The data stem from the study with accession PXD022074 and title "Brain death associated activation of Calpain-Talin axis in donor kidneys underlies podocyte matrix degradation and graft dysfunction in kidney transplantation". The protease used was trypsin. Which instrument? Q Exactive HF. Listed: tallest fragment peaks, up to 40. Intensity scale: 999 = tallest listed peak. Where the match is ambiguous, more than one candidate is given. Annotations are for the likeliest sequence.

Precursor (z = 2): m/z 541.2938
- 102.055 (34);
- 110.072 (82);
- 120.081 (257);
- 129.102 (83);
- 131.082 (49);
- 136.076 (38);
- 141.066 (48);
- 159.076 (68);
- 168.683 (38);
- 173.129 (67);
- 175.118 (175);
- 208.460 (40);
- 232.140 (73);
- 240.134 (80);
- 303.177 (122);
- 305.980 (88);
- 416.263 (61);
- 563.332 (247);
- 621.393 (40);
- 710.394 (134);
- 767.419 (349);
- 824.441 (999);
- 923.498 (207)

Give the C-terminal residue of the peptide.
R (arginine).

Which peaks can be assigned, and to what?
  175.118 y1+ +R
  232.140 y2+ +G
  303.177 y3+ +A
  416.263 y4+ +L
  563.332 y5+ +F
  710.394 y6+ +F
  767.419 y7+ +G
  824.441 y8+ +G
  923.498 y9+ +V
  159.076 b2+ +GT
  141.066 b2-H2O+
  240.134 b3-H2O+
  131.082 a2+
  120.081 F immonium

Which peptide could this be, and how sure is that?
GTVGGFFLAGR - confident

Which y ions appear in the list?
y1, y2, y3, y4, y5, y6, y7, y8 and y9.

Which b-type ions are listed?
b2.